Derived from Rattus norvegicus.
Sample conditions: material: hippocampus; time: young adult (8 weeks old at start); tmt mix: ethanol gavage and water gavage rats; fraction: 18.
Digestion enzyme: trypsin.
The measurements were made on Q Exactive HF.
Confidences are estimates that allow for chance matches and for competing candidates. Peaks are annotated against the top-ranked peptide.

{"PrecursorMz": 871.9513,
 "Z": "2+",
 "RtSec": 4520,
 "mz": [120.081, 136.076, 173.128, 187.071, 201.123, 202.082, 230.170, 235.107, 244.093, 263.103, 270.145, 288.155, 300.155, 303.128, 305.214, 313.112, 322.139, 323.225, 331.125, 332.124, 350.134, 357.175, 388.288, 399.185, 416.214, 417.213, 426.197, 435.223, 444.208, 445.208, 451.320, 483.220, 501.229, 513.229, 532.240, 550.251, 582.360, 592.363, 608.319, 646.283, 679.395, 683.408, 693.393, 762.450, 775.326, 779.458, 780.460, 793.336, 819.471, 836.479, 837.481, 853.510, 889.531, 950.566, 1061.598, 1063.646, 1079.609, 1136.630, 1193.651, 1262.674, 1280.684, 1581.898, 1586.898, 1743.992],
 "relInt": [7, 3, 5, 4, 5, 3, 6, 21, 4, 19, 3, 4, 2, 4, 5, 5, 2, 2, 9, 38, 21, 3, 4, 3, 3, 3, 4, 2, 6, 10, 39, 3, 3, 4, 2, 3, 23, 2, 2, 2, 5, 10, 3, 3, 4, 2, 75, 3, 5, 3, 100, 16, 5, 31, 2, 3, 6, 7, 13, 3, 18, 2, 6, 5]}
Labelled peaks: y1 +K(tmtpro) at 451.320, y2 +M at 582.360, y3 +T at 683.408, y4 +P at 780.460, y5 +G at 837.481, y6 +L at 950.566, y7 +E at 1079.609, y8 +G at 1136.630, y9 +G at 1193.651, y10 +S at 1280.684, b2 +DF at 263.103, b3 +S at 350.134, b5 +IS at 550.251, b8 +GGE at 793.336, y4-H2O at 762.450, y5-H2O at 819.471, y7-H2O at 1061.598, y10-H2O at 1262.674, b3-H2O at 332.124, b4-H2O at 445.208, b5-H2O at 532.240, b7-H2O at 646.283, b8-H2O at 775.326, a2 at 235.107, a3 at 322.139, internal SI-CO at 173.128, internal GE at 187.071, internal SI at 201.123, internal SGG at 202.082, internal GGE at 244.093, internal SIS-H2O at 270.145, internal SIS at 288.155, internal GEL at 300.155, internal SGGE at 331.125, internal GGEL at 357.175, internal FSIS at 435.223, F immonium at 120.081, whole tag at 305.214
Assignment: DFSISGGELGPTMK(tmtpro)
Probability correct: 99%
Elemental formula: C70[13C]7H124N16[15N]2O25S
Theoretical neutral mass: 1741.8881 Da
Precursor error: -0.0 ppm
Cleavages seen: 12 of 13
Protein: Long-chain-fatty-acid--CoA ligase ACSBG1 (Acsbg1, Q924N5)
Residues: 685-698
Order not shown by the fragments: D1-F2